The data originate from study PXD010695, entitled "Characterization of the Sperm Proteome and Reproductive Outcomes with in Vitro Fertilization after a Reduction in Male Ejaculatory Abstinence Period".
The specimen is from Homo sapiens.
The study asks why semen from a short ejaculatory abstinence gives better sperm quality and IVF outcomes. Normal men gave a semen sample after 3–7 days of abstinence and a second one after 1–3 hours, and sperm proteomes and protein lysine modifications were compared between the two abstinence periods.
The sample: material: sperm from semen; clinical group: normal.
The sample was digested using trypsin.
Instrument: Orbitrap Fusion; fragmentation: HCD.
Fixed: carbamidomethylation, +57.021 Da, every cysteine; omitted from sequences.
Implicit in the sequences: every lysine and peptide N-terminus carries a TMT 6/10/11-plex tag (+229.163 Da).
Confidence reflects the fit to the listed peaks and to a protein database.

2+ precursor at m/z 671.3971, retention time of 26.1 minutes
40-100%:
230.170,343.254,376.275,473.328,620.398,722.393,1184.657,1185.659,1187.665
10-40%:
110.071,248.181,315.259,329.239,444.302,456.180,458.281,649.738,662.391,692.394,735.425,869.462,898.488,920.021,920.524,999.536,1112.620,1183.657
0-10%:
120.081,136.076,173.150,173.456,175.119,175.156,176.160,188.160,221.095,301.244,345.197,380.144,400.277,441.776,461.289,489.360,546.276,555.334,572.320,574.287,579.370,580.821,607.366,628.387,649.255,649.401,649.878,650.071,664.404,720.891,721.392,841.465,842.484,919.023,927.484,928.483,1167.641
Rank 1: ITYDFPK
How sure: near certain, 99%
Mods: only the fixed ones | Formula: C59[13C]8H102N10[15N]2O16 | Error: +3.8 ppm | Explained intensity: 57% | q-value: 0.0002 | Taxon: Homo sapiens | Measured neutral mass: 1340.780 Da
Peaks accounted for:
- imm(F), 120.081
- imm(Y), 136.076
- cleaved tag, 230.170
- a1+, 315.259
- b1+, 343.254
- y1+, 376.275
- internal TYD, 380.144
- b2+, 444.302
- y2+, 473.328
- a3+, 579.370
- b3+, 607.366
- y3+, 620.398
- p-H2O++, 662.391
- b4+, 722.393
- y4+, 735.425
- a5+, 841.465
- b5+, 869.462
- y5+, 898.488
- y6+, 999.536